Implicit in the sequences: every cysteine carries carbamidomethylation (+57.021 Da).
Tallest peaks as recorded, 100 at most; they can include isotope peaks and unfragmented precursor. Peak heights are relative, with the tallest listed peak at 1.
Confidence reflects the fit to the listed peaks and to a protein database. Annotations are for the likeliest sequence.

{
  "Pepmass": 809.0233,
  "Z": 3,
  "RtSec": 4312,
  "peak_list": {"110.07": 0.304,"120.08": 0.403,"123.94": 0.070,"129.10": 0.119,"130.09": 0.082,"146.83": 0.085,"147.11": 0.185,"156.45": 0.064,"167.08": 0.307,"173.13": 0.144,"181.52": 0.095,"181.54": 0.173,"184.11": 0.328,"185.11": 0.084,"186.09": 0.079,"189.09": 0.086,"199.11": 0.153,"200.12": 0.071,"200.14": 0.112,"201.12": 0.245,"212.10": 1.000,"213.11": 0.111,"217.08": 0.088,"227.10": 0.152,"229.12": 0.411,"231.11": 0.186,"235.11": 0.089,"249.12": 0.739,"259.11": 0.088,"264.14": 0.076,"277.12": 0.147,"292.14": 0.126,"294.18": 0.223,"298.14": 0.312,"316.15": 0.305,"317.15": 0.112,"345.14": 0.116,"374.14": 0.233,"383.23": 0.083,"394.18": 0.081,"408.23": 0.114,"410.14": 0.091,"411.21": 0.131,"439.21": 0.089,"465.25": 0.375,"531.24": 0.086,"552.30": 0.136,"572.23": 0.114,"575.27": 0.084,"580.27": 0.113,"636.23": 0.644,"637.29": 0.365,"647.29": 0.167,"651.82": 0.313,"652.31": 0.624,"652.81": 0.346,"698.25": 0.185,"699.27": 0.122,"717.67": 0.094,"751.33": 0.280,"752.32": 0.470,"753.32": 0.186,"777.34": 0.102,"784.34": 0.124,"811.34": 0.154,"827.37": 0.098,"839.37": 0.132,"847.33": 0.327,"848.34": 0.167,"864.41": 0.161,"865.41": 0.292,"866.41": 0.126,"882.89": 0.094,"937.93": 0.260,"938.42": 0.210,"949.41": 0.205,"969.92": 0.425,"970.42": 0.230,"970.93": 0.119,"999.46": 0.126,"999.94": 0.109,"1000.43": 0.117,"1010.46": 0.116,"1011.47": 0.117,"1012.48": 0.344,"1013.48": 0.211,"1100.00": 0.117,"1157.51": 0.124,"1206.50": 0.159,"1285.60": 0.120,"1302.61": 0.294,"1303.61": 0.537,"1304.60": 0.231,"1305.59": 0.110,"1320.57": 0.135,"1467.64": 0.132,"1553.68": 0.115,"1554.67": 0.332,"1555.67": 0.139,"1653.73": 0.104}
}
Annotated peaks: 110.07 = imm(H); 120.08 = imm(F); 129.10 = y1-H2O; 130.09 = y1-NH3; 147.11 = y1; 249.12 = a2; 259.11 = b2-H2O; 277.12 = b2; 292.14 = internal PGH; 294.18 = y2; 374.14 = internal PEM(+15.99); 408.23 = y3; 410.14 = internal M(+15.99)FD; 465.25 = y4; 552.30 = internal PGHFL; 580.27 = y5; 636.23 = internal PEM(+15.99)FD; 637.29 = y6; 651.82 = y12++; 699.27 = b12-NH3++; 751.33 = y7; 864.41 = y8; 1000.43 = b18-H2O++; 1285.60 = y12-NH3; 1302.61 = y12
Likeliest peptide: EFPNPEM(+15.99)FDPGHFLNGN(+0.98)GNFK, 0.45 or EFP(+15.99)NPEMFDPGHFLNGN(+0.98)GNFK, 0.25 or EFPNP(+15.99)EMFDPGHFLNGN(+0.98)GNFK, 0.25
The site of the modification is ambiguous.
From protein: Cytochrome P450 2C29 (Cyp2c29, Q64458) | Taxon: Mus musculus | Observed mass: 2424.048 Da

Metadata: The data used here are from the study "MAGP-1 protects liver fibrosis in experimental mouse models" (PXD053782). Species sampled: Mus musculus. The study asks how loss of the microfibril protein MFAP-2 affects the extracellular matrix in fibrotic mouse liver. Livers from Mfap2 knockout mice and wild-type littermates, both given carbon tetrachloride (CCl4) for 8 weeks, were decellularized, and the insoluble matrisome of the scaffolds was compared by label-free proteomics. Sample details: material: liver extracellular matrix scaffold; genotype: wild type (Mfap2+/+ littermate); treatment: carbon tetrachloride (CCl4) injection; time: 8 weeks of CCl4; extract: decellularized insoluble matrix, in-solution digest. Proteins were cut into peptides with trypsin. How were the spectra acquired? On LTQ Orbitrap Elite, using HCD.